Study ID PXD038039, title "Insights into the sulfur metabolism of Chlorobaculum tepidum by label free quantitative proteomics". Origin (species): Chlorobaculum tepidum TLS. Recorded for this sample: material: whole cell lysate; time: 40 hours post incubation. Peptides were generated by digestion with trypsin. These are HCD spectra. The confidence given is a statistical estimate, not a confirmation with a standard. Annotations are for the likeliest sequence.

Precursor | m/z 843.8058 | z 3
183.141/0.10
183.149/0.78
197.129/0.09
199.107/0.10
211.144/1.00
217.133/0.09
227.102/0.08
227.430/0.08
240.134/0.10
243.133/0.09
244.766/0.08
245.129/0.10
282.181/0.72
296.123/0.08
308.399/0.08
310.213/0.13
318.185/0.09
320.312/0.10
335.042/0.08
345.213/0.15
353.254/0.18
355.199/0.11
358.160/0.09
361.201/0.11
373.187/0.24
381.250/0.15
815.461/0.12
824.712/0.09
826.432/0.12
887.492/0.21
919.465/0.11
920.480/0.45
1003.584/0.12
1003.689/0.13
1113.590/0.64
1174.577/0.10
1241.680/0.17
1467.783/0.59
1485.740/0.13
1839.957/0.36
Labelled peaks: 183.149: a2+ | 197.129: int. VP | 199.107: int. PE-CO | 211.144: b2+ | 217.133: int. PF-CO | 227.102: int. PE | 245.129: int. PF | 282.181: int. PAL | 310.213: b3+ | 355.199: int. PEK | 373.187: int. PFQ | 381.250: int. LVPA | 887.492: y8+ | 920.480: y16++ | 1113.590: y10+ | 1241.680: y11+ | 1467.783: y13+ | 1839.957: y16+
Assignment: PLVPALVPFQPEKPEPVISNTTR (highly likely)
Elemental formula: C117H189N29O33
Calculated mass: 2528.4003 Da
Error: -1.9 ppm
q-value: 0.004
Taxon: Chlorobaculum tepidum
Neutral mass: 2528.396 Da